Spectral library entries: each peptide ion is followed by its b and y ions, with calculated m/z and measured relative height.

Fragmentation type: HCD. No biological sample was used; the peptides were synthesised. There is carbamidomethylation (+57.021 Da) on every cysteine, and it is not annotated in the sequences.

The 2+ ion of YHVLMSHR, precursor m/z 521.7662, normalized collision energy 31
(175.119,15) y1
(257.145,1) b4++
(301.130,85) b2
(312.178,5) y2
(399.210,6) y3
(400.198,30) b3
(440.235,46) y7++
(513.282,7) b4
(530.250,18) y4
(643.334,65) y5
(644.323,15) b5
(731.354,1) b6
(742.403,100) y6
(879.462,2) y7

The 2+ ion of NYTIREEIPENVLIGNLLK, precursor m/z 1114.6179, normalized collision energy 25
(260.197,13) y2
(544.345,42) y5
(657.429,17) y6
(729.865,35) b12++
(770.513,12) y7
(786.407,15) b13++
(842.949,11) b14++
(871.460,10) b15++
(906.432,16) b7
(928.481,21) b16++
(985.023,84) b17++
(1019.516,100) b8
(1041.565,17) b18++
(1209.720,57) y11
(1245.611,11) b10
(1359.654,13) b11
(1458.722,16) b12
(1571.806,27) b13
(1684.891,44) b14
(1741.912,13) b15
(1969.039,9) b17

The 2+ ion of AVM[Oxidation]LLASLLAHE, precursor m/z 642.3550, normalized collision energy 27
(171.113,39) b2
(285.119,26) y2
(318.148,99) b3
(356.156,19) y3
(431.232,58) b4
(469.241,25) y4
(544.316,27) b5
(557.302,58) y10++
(582.325,25) y5
(615.353,77) b6
(669.357,41) y6
(702.385,11) b7
(740.394,100) y7
(853.478,81) y8
(966.562,54) y9
(1113.597,26) y10

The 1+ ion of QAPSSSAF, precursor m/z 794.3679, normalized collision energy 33
(166.086,3) y1
(200.103,7) b2
(237.123,6) y2
(297.156,100) b3
(384.188,42) b4
(471.220,11) b5
(558.252,8) b6
(629.289,10) b7